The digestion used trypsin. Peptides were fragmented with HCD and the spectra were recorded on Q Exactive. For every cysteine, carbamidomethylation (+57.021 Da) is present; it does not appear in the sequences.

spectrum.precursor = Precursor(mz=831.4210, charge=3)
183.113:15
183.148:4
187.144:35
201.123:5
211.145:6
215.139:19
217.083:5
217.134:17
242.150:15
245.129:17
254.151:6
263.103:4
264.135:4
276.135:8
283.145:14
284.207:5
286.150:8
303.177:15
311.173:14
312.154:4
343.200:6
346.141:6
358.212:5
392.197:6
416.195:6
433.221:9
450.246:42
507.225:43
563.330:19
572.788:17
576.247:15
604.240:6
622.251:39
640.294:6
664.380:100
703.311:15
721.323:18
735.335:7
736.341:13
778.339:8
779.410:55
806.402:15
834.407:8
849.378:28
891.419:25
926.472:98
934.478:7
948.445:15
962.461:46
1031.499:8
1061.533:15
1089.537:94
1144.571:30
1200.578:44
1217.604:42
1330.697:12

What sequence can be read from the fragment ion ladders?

A neutral mass of 2491.241 Da follows from the precursor at m/z 831.4210 with charge 3+.

Starting from water plus a proton (19.018), the y series reads from the C-terminus:
y2 303.177: +284.159 = a gap consistent with Q + R
y3 450.246: +147.069 = F
y4 563.330: +113.084 = L/I
y5 664.380: +101.050 = T
y6 779.410: +115.030 = D
y7 926.472: +147.062 = F
y8 1089.537: +163.065 = Y
y9 1217.604: +128.067 = Q
y10 1330.697: +113.093 = L/I
Delta (MH+ - last y): 1161.55 = residues left unassigned

b ions, from the N-terminus, starting at a proton (1.007):
b2 211.145: +210.138 = a gap consistent with L/I + P
b3 358.212: +147.067 = F
b(n) 735.335: +377.123 = residues left unassigned
b(n) 834.407: +99.072 = V
b(n) 891.419: +57.012 = G
b(n) 962.461: +71.042 = A
b(n) 1061.533: +99.072 = V

Joining the ladders at b 1061.533 and y 1330.697: 101.03 = T

That gives (210.138 Da)F(377.123 Da)VGAVTLQYFDTLF(284.159 Da); these steps do not settle the rest. Each L may be isoleucine.

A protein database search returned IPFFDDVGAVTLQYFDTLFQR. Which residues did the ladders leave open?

210.138 = IP (calculated 210.137)
377.123 = FDD (calculated 377.122)
284.159 = QR (calculated 284.160)
Its calculated mass is 2491.242 Da, and the precursor gives 2491.241.

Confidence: 99%
Identified fragments:
| m/z | ion |
|---|---|
| 183.113 | internal VT-H2O |
| 183.148 | a2 |
| 187.144 | internal TL-CO |
| 201.123 | internal VT |
| 211.145 | b2 |
| 215.139 | internal TL |
| 217.083 | internal DT |
| 217.134 | internal PF-CO |
| 242.150 | internal LQ |
| 245.129 | internal PF |
| 263.103 | internal FD |
| 276.135 | internal FQ |
| 286.150 | y2-NH3 |
| 303.177 | y2 |
| 343.200 | internal TLQ |
| 358.212 | b3 |
| 392.197 | internal PFF |
| 433.221 | y3-NH3 |
| 450.246 | y3 |
| 507.225 | internal PFFD |
| 563.330 | y4 |
| 622.251 | internal PFFDD |
| 664.380 | y5 |
| 721.323 | internal PFFDDV |
| 735.335 | b6 |
| 779.410 | y6 |
| 834.407 | b7 |
| 891.419 | b8 |
| 926.472 | y7 |
| 962.461 | b9 |
| 1061.533 | b10 |
| 1089.537 | y8 |
| 1144.571 | b11-H2O |
| 1200.578 | y9-NH3 |
| 1217.604 | y9 |
| 1330.697 | y10 |